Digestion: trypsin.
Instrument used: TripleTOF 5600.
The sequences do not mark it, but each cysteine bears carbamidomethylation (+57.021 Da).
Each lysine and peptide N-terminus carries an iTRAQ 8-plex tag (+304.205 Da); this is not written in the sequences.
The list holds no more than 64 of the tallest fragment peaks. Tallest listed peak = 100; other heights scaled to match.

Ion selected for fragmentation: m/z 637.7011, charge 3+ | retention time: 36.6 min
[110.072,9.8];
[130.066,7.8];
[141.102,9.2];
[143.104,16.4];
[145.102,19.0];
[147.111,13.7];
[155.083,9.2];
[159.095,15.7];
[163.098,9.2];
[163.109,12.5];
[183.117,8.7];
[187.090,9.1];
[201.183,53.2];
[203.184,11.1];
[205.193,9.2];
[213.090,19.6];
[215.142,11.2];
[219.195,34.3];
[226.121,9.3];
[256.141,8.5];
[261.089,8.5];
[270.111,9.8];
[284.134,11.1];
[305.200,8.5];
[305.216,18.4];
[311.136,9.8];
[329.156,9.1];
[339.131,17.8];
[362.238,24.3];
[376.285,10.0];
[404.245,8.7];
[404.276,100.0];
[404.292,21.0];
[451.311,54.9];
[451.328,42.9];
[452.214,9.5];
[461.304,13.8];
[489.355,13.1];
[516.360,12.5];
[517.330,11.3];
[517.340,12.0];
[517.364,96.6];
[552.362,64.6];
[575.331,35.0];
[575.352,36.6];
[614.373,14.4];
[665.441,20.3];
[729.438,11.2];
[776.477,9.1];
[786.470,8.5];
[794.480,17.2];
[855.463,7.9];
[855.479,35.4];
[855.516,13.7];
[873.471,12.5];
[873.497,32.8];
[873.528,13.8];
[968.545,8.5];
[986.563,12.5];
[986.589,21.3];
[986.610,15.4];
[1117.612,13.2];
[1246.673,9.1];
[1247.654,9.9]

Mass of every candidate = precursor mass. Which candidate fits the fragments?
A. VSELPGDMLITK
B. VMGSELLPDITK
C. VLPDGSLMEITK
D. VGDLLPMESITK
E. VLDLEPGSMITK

C = VLPDGSLMEITK. Compare the matched b and y ions: 5 for A, 5 for B, 12 for C, 6 for D and 6 for E.

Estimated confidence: 99%
Marked peaks:
  261.089 internal ME
  376.285 a1
  404.276 b1
  451.311 y1
  517.364 b2
  552.362 y2
  665.441 y3
  729.438 b4
  776.477 y4-H2O
  786.470 b5
  794.480 y4
  855.479 b6-H2O
  873.497 b6
  968.545 b7-H2O
  986.589 b7
  1117.612 b8
  1246.673 b9